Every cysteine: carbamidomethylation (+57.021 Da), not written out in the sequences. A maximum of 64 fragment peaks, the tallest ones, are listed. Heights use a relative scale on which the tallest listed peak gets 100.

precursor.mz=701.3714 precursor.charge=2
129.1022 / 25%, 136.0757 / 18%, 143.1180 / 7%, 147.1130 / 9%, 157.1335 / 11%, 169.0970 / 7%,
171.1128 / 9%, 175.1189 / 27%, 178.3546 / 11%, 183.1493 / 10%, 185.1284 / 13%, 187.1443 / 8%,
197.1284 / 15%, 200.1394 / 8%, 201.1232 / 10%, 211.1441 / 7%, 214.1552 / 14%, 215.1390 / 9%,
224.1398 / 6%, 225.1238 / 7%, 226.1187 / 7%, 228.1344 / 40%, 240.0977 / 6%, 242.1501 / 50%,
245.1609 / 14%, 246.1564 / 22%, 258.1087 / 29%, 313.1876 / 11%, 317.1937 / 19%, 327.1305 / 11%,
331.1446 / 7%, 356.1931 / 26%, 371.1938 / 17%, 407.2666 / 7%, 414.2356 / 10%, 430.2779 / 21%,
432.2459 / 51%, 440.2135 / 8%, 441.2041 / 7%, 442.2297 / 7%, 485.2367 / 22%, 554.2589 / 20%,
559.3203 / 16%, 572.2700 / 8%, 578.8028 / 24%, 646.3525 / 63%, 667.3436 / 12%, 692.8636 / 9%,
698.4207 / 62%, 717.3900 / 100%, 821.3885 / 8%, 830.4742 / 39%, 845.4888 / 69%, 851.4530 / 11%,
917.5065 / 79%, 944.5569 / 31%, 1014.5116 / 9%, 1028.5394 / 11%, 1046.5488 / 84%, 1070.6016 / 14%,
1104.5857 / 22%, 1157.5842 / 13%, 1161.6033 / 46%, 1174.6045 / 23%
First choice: [+43.0058]-ALQESLASELAAR
Assignment confidence: 85%
Alternative assignments: -
Mods: carbamylation on the N-terminus
Calculated monoisotopic mass: 1400.7260 Da
Bonds covered: 11 of 12
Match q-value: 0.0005
Precursor neutral mass: 1400.728 Da
Order not fixed by the main ion series: A1-L2
Annotation:
| m/z | ion |
|---|---|
| 175.12 | y1+ |
| 246.16 | y2+ |
| 317.19 | y3+ |
| 430.28 | y4+ |
| 559.32 | y5+ |
| 646.35 | y6+ |
| 717.39 | y7+ |
| 830.47 | y8+ |
| 917.51 | y9+ |
| 1046.55 | y10+ |
| 1174.60 | y11+ |
| 228.13 | b2+ |
| 356.19 | b3+ |
| 485.24 | b4+ |
| 572.27 | b5+ |
| 1028.54 | y10-H2O+ |
| 1157.58 | y11-NH3+ |
| 578.80 | y11-H2O++ |
| 554.26 | b5-H2O+ |
| 667.34 | b6-H2O+ |
| 200.14 | a2+ |
| 692.86 | precursor-NH3++ |
| 157.13 | int(LA-CO) |
| 185.13 | int(LA) |
| 201.12 | int(SL) |
| 214.16 | int(LQ-CO) |
| 240.10 | int(QE-H2O) |
| 242.15 | int(LQ) |
| 258.11 | int(QE) |
| 371.19 | int(LQE) |

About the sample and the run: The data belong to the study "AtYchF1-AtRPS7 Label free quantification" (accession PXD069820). Taxonomy: Arabidopsis thaliana. The sample: material: whole seedlings; time: 11 days old. The proteins were cleaved with trypsin. Spectra from Orbitrap Fusion Lumos, fragmentation method HCD.